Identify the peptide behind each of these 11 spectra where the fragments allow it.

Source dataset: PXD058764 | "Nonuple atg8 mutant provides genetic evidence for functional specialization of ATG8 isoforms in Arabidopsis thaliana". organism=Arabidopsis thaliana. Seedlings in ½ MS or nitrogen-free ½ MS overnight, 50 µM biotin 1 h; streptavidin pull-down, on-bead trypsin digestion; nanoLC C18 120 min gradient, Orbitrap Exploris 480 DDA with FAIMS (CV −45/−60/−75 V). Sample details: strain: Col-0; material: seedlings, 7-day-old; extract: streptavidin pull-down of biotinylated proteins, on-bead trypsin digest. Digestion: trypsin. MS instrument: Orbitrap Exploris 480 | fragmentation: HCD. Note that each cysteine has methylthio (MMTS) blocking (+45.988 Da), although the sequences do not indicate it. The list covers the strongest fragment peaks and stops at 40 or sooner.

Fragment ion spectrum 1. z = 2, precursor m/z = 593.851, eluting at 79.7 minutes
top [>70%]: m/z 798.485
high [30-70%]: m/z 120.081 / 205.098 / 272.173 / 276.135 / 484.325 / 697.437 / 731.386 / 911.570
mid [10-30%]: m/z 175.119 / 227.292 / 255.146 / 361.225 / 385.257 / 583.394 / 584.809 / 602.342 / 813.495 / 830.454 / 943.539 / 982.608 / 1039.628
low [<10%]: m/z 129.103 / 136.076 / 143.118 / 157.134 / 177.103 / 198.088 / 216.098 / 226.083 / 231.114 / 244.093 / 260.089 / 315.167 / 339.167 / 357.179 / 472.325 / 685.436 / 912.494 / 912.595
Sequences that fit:
  FGALTNVVIPR, 99%
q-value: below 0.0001
Matched peaks: 120.081 [immonium F], 175.119 [y1], 177.103 [a2], 198.088 [TN-18 internal], 205.098 [b2], 216.098 [TN internal], 255.146 [y2-17], 272.173 [y2], 276.135 [b3], 315.167 [TNV internal], 385.257 [y3], 484.325 [y4], 583.394 [y5], 697.437 [y6], 798.485 [y7], 911.570 [y8], 982.608 [y9], 1039.628 [y10]

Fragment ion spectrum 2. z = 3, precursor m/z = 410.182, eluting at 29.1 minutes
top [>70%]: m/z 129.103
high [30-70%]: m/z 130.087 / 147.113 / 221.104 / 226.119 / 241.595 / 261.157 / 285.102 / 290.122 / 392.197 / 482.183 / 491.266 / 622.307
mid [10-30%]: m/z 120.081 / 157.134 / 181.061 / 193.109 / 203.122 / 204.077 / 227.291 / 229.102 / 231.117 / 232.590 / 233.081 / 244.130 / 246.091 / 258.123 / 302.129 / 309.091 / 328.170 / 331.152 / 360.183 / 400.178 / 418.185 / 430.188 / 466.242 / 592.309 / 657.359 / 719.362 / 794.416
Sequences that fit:
  HM(ox)QN(-nh3)PMVMNK, 40%
  HM(ox)Q(-nh3)NPMVMNK, 20%
  H(ox)MQN(-nh3)PMVMNK, 10%
Positional isomers that this scan does not fully resolve.
Matched peaks for the leading candidate: 129.103 [y1-18], 130.087 [y1-17], 147.113 [y1], 221.104 [b2-64], 244.130 [y2-17], 261.157 [y2], 285.102 [b2], 328.170 [PMV internal], 360.183 [y6^2], 392.197 [y3], 400.178 [y7-17^2], 491.266 [y4], 622.307 [y5], 719.362 [y6]

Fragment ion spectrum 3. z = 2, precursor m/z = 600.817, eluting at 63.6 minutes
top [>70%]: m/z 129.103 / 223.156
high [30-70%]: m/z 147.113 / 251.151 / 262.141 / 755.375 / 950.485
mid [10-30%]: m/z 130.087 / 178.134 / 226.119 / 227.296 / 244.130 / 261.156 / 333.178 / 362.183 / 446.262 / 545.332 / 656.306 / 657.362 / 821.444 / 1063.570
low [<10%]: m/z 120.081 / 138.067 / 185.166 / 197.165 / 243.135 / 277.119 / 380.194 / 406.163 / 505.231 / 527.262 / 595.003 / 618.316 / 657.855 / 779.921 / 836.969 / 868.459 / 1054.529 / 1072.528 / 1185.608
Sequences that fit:
  HIEFQ(deam)VLADK, 99%
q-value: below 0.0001
Matched peaks: 120.081 [immonium F], 129.103 [y1-18], 130.087 [y1-17], 147.113 [y1], 223.156 [a2], 243.135 [IE internal], 244.130 [y2-18], 251.151 [b2], 262.141 [y2], 277.119 [EF internal], 333.178 [y3], 362.183 [b3-18], 380.194 [b3], 406.163 [EFQ(deam) internal], 446.262 [y4], 505.231 [EFQ(deam)V internal], 527.262 [b4], 545.332 [y5], 656.306 [b5], 755.375 [b6], 821.444 [y7], 868.459 [b7], 950.485 [y8], 1054.529 [b9], 1063.570 [y9]

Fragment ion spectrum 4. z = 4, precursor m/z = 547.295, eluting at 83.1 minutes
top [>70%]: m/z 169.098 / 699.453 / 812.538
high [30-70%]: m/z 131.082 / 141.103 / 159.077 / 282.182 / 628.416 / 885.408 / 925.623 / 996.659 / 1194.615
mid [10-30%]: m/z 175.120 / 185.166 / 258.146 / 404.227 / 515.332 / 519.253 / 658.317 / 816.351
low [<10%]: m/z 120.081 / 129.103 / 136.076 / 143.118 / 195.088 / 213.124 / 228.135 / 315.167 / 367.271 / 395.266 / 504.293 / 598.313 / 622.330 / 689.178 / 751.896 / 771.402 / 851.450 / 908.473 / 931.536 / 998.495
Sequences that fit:
  SAVLNSLIGHPVLPTGEN(-nh3)GATR, 35%
Matched peaks: 131.082 [a2], 159.077 [b2], 175.120 [y1], 258.146 [b3], 315.167 [LNS internal], 404.227 [y4], 851.450 [y17^2], 885.408 [y9], 908.473 [y18^2], 998.495 [y10], 1194.615 [y12]

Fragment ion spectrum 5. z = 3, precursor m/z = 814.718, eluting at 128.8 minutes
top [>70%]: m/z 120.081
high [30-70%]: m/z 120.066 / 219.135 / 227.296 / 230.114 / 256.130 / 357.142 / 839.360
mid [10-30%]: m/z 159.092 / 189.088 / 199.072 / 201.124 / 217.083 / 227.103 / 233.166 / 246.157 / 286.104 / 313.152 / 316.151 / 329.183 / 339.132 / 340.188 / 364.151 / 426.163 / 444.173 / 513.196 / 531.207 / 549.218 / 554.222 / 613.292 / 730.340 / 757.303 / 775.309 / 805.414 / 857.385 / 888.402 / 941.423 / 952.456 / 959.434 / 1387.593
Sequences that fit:
  ESSASSPELATEESISEFLTQVT, 90%
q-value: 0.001
Matched peaks: 120.066 [y1], 120.081 [immonium F], 189.088 [a2], 199.072 [b2-18], 201.124 [y2-18], 217.083 [b2], 219.135 [y2], 227.103 [PE internal], 230.114 [TQ internal], 286.104 [b3-18], 329.183 [y3-18], 340.188 [PEL internal], 357.142 [b4-18], 364.151 [SEF internal], 444.173 [b5-18], 531.207 [b6-18], 549.218 [b6], 757.303 [b8-18], 775.309 [b8], 888.402 [b9], 941.423 [b10-18], 959.434 [b10], 1387.593 [b14-18]

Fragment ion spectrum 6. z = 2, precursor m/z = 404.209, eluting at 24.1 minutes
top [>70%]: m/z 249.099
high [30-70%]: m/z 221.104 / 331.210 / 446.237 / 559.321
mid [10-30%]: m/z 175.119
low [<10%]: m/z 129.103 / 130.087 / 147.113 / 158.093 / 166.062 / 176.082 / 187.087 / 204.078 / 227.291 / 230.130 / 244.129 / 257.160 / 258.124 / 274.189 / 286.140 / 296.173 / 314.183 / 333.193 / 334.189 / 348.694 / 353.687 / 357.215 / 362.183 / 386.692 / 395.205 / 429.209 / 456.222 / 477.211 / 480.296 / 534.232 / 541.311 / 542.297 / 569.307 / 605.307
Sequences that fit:
  (pyro)-EHLDGVR, 90%
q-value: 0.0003
Matched peaks: 158.093 [y1-17], 175.119 [y1], 221.104 [a2], 249.099 [b2], 257.160 [y2-17], 274.189 [y2], 286.140 [LDG internal], 314.183 [y3-17], 331.210 [y3], 334.189 [a3], 348.694 [y6^2], 362.183 [b3], 395.205 [precursor-18^2], 429.209 [y4-17], 446.237 [y4], 477.211 [b4], 534.232 [b5], 541.311 [y5-18], 542.297 [y5-17], 559.321 [y5]

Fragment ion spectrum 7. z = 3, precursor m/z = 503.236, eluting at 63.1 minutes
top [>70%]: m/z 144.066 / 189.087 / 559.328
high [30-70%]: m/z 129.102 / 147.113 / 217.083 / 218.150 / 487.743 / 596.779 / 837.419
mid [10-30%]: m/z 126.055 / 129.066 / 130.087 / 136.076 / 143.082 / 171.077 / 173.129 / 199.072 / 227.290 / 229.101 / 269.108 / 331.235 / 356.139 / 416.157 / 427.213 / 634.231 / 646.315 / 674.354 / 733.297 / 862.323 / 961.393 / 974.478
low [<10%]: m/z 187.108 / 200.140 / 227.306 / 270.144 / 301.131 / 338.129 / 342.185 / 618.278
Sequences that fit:
  DTVSMHYDPMIAK, 99%
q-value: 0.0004
Matched peaks: 129.102 [y1-18], 130.087 [y1-17], 136.076 [immonium Y], 147.113 [y1], 187.108 [VS internal], 189.087 [a2], 199.072 [b2-18], 200.140 [y2-18], 217.083 [b2], 218.150 [y2], 229.101 [PM internal], 269.108 [MH internal], 301.131 [HY internal], 331.235 [y3], 338.129 [SMH-18 internal], 342.185 [PMI internal], 356.139 [SMH internal], 416.157 [HYD internal], 487.743 [y8^2], 559.328 [y5], 596.779 [y10^2], 646.315 [y11^2], 674.354 [y6], 837.419 [y7], 974.478 [y8]

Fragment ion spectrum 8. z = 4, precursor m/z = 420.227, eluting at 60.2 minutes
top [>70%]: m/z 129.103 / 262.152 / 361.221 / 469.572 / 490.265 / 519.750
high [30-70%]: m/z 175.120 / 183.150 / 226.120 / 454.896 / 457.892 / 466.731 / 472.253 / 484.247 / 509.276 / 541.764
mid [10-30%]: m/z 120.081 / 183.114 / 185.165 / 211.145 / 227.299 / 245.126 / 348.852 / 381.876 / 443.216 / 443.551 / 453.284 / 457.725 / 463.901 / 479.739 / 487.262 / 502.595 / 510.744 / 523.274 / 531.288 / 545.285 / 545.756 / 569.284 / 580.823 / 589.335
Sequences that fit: none found

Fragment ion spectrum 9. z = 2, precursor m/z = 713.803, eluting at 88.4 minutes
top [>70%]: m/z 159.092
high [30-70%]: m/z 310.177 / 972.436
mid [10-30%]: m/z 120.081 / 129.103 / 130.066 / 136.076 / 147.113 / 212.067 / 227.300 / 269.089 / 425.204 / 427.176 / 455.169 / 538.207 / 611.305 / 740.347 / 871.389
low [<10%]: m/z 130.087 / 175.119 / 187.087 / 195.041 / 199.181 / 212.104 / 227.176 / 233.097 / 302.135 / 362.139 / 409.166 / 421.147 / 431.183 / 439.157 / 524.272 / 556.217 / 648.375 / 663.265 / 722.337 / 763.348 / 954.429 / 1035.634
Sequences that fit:
  N(-nh3)NGWTMESVDYK, 35%
  NN(-nh3)GWTMESVDYK, 35%
Positional isomers that this scan does not fully resolve.
Matched peaks for the leading candidate: 129.103 [y1-18], 130.087 [y1-17], 136.076 [immonium Y], 147.113 [y1], 159.092 [immonium W], 195.041 [b2-17], 212.067 [b2], 233.097 [TM internal], 269.089 [b3], 302.135 [SVD internal], 310.177 [y2], 362.139 [TME internal], 425.204 [y3], 427.176 [a4], 455.169 [b4], 524.272 [y4], 538.207 [b5-18], 556.217 [b5], 611.305 [y5], 722.337 [y6-18], 740.347 [y6], 871.389 [y7], 954.429 [y8-18], 972.436 [y8]

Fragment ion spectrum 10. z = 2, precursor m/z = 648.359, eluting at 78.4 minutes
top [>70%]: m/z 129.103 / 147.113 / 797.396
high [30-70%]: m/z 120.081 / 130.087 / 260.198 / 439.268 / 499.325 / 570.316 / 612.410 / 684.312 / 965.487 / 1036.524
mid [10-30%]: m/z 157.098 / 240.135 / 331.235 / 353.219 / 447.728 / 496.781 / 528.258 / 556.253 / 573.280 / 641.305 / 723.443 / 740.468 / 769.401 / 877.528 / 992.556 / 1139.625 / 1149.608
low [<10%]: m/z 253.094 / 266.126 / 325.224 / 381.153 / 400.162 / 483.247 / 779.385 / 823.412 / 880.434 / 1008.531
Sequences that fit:
  GVFDHQLPAALK, 99%
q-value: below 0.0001
Matched peaks: 120.081 [immonium F], 129.103 [a2], 130.087 [y1-17], 147.113 [y1], 157.098 [b2], 240.135 [PAA internal], 253.094 [DH internal], 260.198 [y2], 266.126 [HQ internal], 331.235 [y3], 353.219 [LPAA internal], 381.153 [DHQ internal], 400.162 [FDH internal], 439.268 [y8^2], 447.728 [b8^2], 483.247 [b9^2], 496.781 [y9^2], 499.325 [y5], 528.258 [a5], 556.253 [b5], 570.316 [y10^2], 612.410 [y6], 684.312 [b6], 723.443 [y7-17], 740.468 [y7], 769.401 [a7], 779.385 [b7-18], 797.396 [b7], 877.528 [y8], 965.487 [b9], 992.556 [y9], 1008.531 [a10], 1036.524 [b10], 1139.625 [y10], 1149.608 [b11]

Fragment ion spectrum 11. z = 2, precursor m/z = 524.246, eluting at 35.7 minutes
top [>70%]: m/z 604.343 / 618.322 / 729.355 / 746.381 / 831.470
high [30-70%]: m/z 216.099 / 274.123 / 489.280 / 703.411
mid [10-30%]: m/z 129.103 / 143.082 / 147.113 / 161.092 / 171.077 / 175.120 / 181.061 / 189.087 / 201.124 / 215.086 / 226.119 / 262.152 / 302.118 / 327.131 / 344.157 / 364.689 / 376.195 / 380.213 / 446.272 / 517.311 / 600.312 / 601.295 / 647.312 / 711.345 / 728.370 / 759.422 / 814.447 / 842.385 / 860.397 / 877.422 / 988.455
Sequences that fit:
  ST(-h2o)MQELNSR, 55%
  S(-h2o)TMQELNSR, 35%
Positional isomers that this scan does not fully resolve.
Matched peaks for the leading candidate: 143.082 [a2], 171.077 [b2], 175.120 [y1], 215.086 [T(-h2o)M internal], 262.152 [y2], 274.123 [a3], 302.118 [b3], 364.689 [y6-18^2], 376.195 [y3], 489.280 [y4], 600.312 [y5-18], 601.295 [y5-17], 618.322 [y5], 728.370 [y6-18], 729.355 [y6-17], 746.381 [y6], 860.397 [y7-17], 877.422 [y7]